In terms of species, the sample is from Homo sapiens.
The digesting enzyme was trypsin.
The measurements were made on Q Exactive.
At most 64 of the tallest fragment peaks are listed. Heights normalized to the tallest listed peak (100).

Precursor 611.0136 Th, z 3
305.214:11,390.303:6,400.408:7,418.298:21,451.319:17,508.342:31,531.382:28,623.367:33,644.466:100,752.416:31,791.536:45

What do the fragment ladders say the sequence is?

The neutral mass of the precursor (m/z 611.0136, 3+) is 1830.019 Da.

y series, C-terminal residue first, counted from water plus a proton (19.018):
y1 451.319: +432.301 = K(+304.21)
y2 508.342: +57.023 = G
y3 623.367: +115.025 = D
y4 752.416: +129.049 = E
Intact peptide (MH+) less the final y ion: 1078.61 = residues left unassigned

The b series is read from the N-terminus and starts from a proton (1.007):
b1 418.298: +417.291 = L/I with the terminal +304.21
b2 531.382: +113.084 = L/I
b3 644.466: +113.084 = L/I
b4 791.536: +147.070 = F

From b 791.536, y 752.416 and the neutral mass: 288.08 = a gap (could be C(+57.02) + Q, in either order)

Sequence with mass gaps: [TMTpro]-LLLF[288.08]EDGK[TMTpro]. I and L are not distinguished.

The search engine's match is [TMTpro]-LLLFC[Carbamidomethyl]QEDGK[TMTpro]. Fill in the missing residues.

288.08: C[Carbamidomethyl]Q, 288.089 by calculation
Total: 1830.021 Da calculated, 1830.019 Da from the precursor.

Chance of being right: 99%
Peak assignments:
644.47: b3
791.54: b4
623.37: y3
508.34: y2
752.42: y4
531.38: b2
418.30: b1
451.32: y1
305.21: tag ion
390.30: a1